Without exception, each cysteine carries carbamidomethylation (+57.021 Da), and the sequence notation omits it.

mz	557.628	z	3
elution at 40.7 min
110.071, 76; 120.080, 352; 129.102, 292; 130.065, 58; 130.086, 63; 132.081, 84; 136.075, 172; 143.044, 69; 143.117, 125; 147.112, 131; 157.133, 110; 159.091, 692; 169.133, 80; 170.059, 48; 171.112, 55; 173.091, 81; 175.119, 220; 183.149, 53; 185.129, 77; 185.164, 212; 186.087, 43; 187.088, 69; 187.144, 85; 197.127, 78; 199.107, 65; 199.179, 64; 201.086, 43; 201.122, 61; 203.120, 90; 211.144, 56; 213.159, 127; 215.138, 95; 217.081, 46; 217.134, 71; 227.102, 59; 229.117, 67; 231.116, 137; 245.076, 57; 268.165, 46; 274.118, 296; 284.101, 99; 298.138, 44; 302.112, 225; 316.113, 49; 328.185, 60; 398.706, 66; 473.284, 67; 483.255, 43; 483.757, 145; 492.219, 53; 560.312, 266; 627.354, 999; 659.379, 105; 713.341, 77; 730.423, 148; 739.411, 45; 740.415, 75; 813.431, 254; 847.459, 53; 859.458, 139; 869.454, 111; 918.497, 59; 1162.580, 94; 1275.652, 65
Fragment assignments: y(1) 175.119, y(4) 473.284, y(5) 560.312, y(6) 659.379, y(7) 730.423, y(8) 859.458, b(2) 213.159, b(7) 713.341, a(2) 185.164
Candidate sequences:
1) VIGQDEAVEAVSNAIR, probability 99%
Modified residues: none
Formula: C70H119N21O26
Matched intensity: 17%
Bonds covered: 8 of 15
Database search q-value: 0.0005
Measured neutral mass: 1669.862 Da
Order not fixed by the main ion series: V1-I2, G3-A7, N13-I15

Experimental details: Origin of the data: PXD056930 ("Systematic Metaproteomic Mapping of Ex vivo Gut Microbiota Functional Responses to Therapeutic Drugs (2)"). Experimental condition: organism: human gut metagenome; material: feces (ex vivo cultured gut microbiota). The peptides come from proteins digested with trypsin. The fragmentation method was HCD, and the measurements were made on Orbitrap Exploris 480.